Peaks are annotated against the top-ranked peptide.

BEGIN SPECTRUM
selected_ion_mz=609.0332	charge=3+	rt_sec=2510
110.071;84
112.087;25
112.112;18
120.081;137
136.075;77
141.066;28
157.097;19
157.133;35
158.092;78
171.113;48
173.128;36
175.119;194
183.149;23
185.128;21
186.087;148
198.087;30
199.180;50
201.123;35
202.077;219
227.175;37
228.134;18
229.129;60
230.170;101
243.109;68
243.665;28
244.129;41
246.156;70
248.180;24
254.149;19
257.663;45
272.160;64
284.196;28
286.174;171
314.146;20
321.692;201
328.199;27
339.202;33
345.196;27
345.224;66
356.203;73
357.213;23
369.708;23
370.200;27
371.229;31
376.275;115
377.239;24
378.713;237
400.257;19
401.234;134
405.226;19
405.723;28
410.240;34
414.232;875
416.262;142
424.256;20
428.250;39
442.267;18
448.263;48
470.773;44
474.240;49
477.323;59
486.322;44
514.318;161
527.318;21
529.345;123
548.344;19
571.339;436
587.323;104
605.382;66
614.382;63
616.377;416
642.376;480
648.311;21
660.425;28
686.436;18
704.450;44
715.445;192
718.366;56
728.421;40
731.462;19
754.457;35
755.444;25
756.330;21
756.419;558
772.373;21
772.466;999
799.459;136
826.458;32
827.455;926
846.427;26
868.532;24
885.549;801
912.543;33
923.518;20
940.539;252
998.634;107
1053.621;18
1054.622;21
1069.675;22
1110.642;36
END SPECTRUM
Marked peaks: y1 = 175.119 | y2 = 246.156 | y3 = 345.224 | y4 = 416.262 | y5 = 529.345 | y6 = 616.377 | y7 = 715.445 | y8 = 772.466 | y9 = 885.549 | y10 = 998.634 | y11 = 1069.675 | b2 = 401.234 | b3 = 514.318 | b4 = 571.339 | b5 = 642.376 | b6 = 756.419 | b7 = 827.455 | b8 = 940.539 | b9 = 1053.621 | b10 = 1110.642 | y1-NH3 = 158.092 | y2-NH3 = 229.129 | y3-NH3 = 328.199 | y8-H2O = 754.457 | y8-NH3 = 755.444 | y9-NH3 = 868.532 | b8-NH3 = 923.518 | a3 = 486.322 | a5 = 614.382 | a6 = 728.421 | a7 = 799.459 | a8 = 912.543 | internal GV = 157.097 | internal AI-CO = 157.133 | internal LG = 171.113 | internal SL-CO = 173.128 | internal AI = 185.128 | internal AN = 186.087 | internal IL-CO = 199.180 | internal SL = 201.123 | internal IL = 227.175 | internal NL = 228.134 | internal GAN = 243.109 | internal GVS = 244.129 | internal SLA-H2O = 254.149 | internal SLA = 272.160 | internal ILG = 284.196 | internal GANA = 314.146 | internal LGVS = 357.213 | internal VSLA = 371.229 | R-NH3 immonium = 112.087 | whole tag = 230.170 | b9 isotope = 1054.622
Candidate sequences:
1) [+229.1629]-GNLGANAILGVSLAVAR (confidence 0.99)
Modified residues: a TMT 6/10/11-plex tag on the N-terminus
Calculated mass: 1824.0784 Da
Precursor error: -0.4 ppm
Explained intensity: 69%
Protein: Enolase (eno, A0A411DND6)
Precursor neutral mass: 1824.078 Da
Residues the ladder does not order: G1-N2

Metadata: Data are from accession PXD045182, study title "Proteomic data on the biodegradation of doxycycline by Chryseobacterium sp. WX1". The biological material was derived from Chryseobacterium sp. P567. The sample: strain: WX1; material: cells; time: 24 h; medium: doxycycline degradation medium. enzyme=trypsin. The instrument was Orbitrap Exploris 480, and the fragmentation method was HCD.